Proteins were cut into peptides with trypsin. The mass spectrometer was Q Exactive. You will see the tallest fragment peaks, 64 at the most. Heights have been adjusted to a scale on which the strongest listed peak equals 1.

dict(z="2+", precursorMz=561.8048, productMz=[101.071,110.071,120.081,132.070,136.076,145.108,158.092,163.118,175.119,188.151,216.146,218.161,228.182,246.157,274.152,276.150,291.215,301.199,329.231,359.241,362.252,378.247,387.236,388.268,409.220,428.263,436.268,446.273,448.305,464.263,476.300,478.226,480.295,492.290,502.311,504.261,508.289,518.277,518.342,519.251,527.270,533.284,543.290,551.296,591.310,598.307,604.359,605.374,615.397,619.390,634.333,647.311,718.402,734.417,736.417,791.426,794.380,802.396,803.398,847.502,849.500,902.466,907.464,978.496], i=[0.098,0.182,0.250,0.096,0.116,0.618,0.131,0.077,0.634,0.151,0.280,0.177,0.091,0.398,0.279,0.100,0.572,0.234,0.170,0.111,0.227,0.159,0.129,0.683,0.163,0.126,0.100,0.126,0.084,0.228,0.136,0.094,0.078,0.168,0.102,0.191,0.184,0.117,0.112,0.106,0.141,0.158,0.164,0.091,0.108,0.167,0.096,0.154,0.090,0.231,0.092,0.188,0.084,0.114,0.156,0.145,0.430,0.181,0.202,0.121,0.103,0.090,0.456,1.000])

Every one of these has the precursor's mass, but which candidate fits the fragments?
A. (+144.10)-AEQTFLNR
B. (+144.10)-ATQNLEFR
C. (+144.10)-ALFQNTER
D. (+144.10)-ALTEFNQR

Option C.

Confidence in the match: 99%
Ions assigned: 175.12 -> y1, 145.11 -> intact tag, 907.46 -> y7, 794.38 -> y6, 216.15 -> b1, 120.08 -> immonium F, 647.31 -> y5, 329.23 -> b2, 188.15 -> a1, 476.30 -> b3, 158.09 -> y1-NH3, 519.25 -> y4, 101.07 -> immonium Q, 604.36 -> b4, 718.40 -> b5, 448.31 -> a3